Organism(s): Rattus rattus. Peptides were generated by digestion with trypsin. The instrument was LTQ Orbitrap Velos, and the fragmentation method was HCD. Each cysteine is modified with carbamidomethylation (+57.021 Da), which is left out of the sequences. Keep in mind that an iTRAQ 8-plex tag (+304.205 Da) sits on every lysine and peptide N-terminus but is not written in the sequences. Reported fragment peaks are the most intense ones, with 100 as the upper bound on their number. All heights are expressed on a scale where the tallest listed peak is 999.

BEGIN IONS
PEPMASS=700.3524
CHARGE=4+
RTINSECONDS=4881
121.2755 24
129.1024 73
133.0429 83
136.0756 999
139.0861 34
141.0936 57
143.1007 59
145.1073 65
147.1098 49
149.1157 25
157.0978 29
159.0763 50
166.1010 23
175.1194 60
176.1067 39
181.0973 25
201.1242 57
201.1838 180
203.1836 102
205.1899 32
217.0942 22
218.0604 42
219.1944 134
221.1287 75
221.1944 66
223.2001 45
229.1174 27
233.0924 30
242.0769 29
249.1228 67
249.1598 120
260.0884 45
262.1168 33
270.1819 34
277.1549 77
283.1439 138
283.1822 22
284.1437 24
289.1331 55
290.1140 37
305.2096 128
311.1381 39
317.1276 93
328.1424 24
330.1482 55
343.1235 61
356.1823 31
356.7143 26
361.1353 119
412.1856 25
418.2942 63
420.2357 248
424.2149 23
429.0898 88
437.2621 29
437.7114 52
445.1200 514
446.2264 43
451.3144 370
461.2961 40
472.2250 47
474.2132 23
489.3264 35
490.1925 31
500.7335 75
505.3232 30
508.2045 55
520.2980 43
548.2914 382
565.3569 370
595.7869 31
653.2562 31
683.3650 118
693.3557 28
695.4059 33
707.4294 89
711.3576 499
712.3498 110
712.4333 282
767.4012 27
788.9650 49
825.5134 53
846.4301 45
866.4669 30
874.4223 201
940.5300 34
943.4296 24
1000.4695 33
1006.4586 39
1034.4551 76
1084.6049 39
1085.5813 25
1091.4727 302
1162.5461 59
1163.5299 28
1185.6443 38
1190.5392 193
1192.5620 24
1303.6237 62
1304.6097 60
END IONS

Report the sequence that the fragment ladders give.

The neutral mass calculated from the precursor m/z 700.3524 and charge 4+ is 2797.380 Da.

In the y series, reading runs from the C-terminus and begins at water plus a proton (19.018):
y1 451.3144: +432.2966 = K(+304.21)
y2 565.3569: +114.0425 = N
y3 712.4333: +147.0764 = F
y4 825.5134: +113.0801 = L/I
y5 940.5300: +115.0166 = D
y(n) 1185.6443: +245.1143 = a gap (residues unknown)
Final y -> MH+: 1612.74 = a gap (residues unknown)

For the b series, read from the N-terminus and start from a proton (1.007):
b1 420.2357: +419.2284 = D with the terminal +304.21
b2 548.2914: +128.0557 = Q
b3 711.3576: +163.0662 = Y
b4 874.4223: +163.0647 = Y
b5 1034.4551: +160.0328 = C(+57.02)
b6 1091.4727: +57.0176 = G
b7 1190.5392: +99.0665 = V
b8 1303.6237: +113.0845 = L/I

Between the cleavages of b 1303.6237 and y 1185.6443, by the precursor mass: 310.13 = perhaps F + Y (order unknown)

These steps get as far as DQYYCGVL(310.13 Da)(245.1143 Da)DLFNK, leaving the gaps open. Each L may be isoleucine.

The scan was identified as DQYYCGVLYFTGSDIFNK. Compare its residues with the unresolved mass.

- YF: calculated 310.132, observed 310.13
- TGS: calculated 245.101, observed 245.1143
Peptide mass: 2797.388 Da (calculated).

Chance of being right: 99%
Fragment annotation: 129.10 [GV-28 internal], 133.04 [immonium C(cam)], 136.08 [immonium Y], 157.10 [GV internal], 159.08 [TG internal], 201.12 [DI-28 internal], 218.06 [CG internal], 221.13 [FT-28 internal], 229.12 [DI internal], 242.08 [GSD-18 internal], 249.12 [FT internal], 249.16 [LY-28 internal], 260.09 [GSD internal], 262.12 [FN internal], 270.18 [GVL internal], 277.15 [LY internal], 283.14 [YF-28 internal], 283.18 [y(2)^2], 284.14 [YF-28 internal+i], 305.21 [intact tag], 311.14 [YF internal], 317.13 [CGV internal], 356.71 [y(3)^2], 361.14 [TGSD internal], 412.19 [YFT internal], 420.24 [b(1)], 424.21 [LYF internal], 451.31 [y(1)], 520.30 [a(2)], 548.29 [b(2)], 565.36 [y(2)], 683.37 [a(3)], 693.36 [b(3)-18], 695.41 [y(3)-17], 711.36 [b(3)], 712.35 [b(3)+i], 712.43 [y(3)], 825.51 [y(4)], 846.43 [a(4)], 874.42 [b(4)], 940.53 [y(5)], 1006.46 [a(5)], 1034.46 [b(5)], 1084.60 [y(7)], 1091.47 [b(6)], 1162.55 [a(7)], 1163.53 [a(7)+i], 1185.64 [y(8)], 1190.54 [b(7)], 1303.62 [b(8)], 1304.61 [b(8)+i]